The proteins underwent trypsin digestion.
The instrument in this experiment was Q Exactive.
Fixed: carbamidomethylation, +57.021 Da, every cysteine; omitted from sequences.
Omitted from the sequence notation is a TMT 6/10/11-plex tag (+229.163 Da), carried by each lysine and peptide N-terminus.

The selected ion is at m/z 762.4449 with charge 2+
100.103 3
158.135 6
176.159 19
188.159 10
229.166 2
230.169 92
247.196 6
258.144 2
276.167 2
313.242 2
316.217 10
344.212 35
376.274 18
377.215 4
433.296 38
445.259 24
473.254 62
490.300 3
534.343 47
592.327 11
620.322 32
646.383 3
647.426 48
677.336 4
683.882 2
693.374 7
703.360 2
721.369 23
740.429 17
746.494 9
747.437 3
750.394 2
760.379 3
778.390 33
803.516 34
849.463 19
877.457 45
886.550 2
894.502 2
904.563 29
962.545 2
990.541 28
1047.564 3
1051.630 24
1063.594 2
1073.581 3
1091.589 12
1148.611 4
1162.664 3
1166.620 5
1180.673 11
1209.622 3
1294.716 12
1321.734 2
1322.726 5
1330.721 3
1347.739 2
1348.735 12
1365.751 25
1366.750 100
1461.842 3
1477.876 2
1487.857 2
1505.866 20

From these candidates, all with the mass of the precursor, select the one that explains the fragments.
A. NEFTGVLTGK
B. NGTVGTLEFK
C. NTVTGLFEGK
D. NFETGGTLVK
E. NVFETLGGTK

NEFTGVLTGK (A).

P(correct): 0.99
Peaks accounted for: cleaved tag 230.17 | int(TGV) 258.14 | a1 316.22 | b1 344.21 | y1 376.27 | y2 433.30 | a2 445.26 | b2 473.25 | y3 534.34 | a3 592.33 | b3 620.32 | y4 647.43 | a4 693.37 | b4-H2O 703.36 | b4 721.37 | y5 746.49 | a5 750.39 | b5-H2O 760.38 | b5 778.39 | y6 803.52 | a6 849.46 | b6 877.46 | y7-H2O 886.55 | y7 904.56 | a7 962.55 | b7 990.54 | y8 1051.63 | a8 1063.59 | b8-H2O 1073.58 | b8 1091.59 | b9 1148.61 | y9-H2O 1162.66 | y9 1180.67